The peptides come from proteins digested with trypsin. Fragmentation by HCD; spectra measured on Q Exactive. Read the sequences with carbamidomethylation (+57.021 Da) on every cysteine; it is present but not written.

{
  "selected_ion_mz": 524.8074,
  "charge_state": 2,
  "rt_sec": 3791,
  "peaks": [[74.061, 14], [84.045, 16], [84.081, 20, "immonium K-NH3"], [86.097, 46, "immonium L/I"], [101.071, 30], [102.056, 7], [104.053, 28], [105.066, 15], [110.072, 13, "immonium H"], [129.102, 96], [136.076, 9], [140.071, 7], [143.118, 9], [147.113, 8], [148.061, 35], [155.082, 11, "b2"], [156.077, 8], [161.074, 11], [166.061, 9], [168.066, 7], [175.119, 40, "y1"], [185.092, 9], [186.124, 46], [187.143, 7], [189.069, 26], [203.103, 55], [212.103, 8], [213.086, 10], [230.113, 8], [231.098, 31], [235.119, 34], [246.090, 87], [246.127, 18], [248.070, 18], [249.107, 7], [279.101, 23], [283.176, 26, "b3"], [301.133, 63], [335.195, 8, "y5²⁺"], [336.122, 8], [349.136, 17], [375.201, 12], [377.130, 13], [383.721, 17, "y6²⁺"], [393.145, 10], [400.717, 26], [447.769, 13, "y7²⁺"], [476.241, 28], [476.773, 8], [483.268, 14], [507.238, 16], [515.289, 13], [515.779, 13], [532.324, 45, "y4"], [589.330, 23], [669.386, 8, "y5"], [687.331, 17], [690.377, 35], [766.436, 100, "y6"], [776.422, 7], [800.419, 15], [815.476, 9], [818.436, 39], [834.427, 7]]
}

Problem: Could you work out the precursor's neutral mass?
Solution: 1047.600 Da = 2 × (m/z − 1.00728).

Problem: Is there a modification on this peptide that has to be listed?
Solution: No.

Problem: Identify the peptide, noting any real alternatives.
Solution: PGKPHPLFR - 98%

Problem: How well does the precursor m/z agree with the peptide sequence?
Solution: Computed m/z 524.8062, giving +2.3 ppm error.

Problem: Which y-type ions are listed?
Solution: y1, y4, y5, y6 and y7.

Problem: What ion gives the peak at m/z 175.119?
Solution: The peak at m/z 175.119 belongs to y1, i.e. the last residue (R), charge 1+.

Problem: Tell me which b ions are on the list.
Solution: b2 and b3.